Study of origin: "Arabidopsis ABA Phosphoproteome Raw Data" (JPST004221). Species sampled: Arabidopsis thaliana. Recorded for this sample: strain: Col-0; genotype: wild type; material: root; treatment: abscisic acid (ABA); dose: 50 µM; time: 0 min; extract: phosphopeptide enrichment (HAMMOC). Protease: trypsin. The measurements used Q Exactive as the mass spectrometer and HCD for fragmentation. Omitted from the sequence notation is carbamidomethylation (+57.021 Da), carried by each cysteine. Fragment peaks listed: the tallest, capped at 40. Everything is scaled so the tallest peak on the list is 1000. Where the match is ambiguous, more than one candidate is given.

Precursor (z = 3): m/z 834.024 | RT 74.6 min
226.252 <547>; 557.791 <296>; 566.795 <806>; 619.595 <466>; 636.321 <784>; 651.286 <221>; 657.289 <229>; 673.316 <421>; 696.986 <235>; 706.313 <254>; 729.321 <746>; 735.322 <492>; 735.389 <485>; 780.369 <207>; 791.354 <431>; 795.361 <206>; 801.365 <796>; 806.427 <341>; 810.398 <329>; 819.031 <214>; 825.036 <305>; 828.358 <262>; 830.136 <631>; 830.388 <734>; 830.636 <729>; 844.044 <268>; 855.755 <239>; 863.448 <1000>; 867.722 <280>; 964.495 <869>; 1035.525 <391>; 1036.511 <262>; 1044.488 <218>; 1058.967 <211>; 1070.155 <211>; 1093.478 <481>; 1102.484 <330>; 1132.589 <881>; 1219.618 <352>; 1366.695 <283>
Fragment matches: 801.365: prec-H3PO4+++, 828.358: prec-NH3+++
Interpretation: [Gln->pyro-Glu]-QTTSMDKDMIPHPTSGS[Phospho]TLSM[Oxidation]R - 15% / [Gln->pyro-Glu]-QTTSMDKDMIPHPTSGSTLS[Phospho]M[Oxidation]R - 10% / [Gln->pyro-Glu]-QTTSMDKDMIPHPTSGST[Phospho]LSM[Oxidation]R - 10% / [Gln->pyro-Glu]-QTTSMDKDMIPHPTS[Phospho]GSTLSM[Oxidation]R - 10%
The site of the modification is ambiguous.